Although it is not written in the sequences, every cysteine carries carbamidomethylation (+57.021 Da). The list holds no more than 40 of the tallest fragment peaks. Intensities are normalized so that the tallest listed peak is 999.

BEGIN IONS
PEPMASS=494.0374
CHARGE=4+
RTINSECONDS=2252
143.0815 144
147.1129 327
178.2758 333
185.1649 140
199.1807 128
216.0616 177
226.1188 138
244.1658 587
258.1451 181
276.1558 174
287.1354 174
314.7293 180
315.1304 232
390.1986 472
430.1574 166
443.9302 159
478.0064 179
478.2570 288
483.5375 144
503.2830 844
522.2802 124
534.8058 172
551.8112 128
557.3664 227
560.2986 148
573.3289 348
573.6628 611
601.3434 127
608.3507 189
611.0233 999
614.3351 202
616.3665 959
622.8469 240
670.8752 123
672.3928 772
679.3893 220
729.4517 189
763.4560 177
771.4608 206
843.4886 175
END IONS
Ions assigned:
| m/z | ion |
|---|---|
| 143.0815 | b1 |
| 147.1129 | y1 |
| 226.1188 | internal PQ |
| 258.1451 | y2-H2O |
| 276.1558 | y2 |
| 390.1986 | y3 |
| 503.2830 | y4 |
| 522.2802 | internal LHRD |
| 534.8058 | y9^2 |
| 573.3289 | y14^3 |
| 573.6628 | y14^3 iso1 |
| 611.0233 | y15^3 |
| 614.3351 | b10-NH3^2 |
| 616.3665 | y5 |
| 622.8469 | b10^2 |
| 670.8752 | b11-NH3^2 |
| 679.3893 | b11^2 |
| 729.4517 | y6 |
| 843.4886 | y7 |
Match: (+43.01)-VLHRDLKPQNLLINEK (0.60)

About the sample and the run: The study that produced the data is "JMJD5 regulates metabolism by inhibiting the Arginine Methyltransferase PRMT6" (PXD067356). The study covers Homo sapiens and Mus musculus. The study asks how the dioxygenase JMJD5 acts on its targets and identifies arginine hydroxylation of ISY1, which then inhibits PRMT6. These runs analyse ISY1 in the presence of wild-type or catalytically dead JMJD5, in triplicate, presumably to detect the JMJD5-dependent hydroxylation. Experimental condition: genotype: JMJD5 wild type. Proteins were digested with trypsin. The instrument was Orbitrap Fusion Lumos, and the fragmentation method was HCD.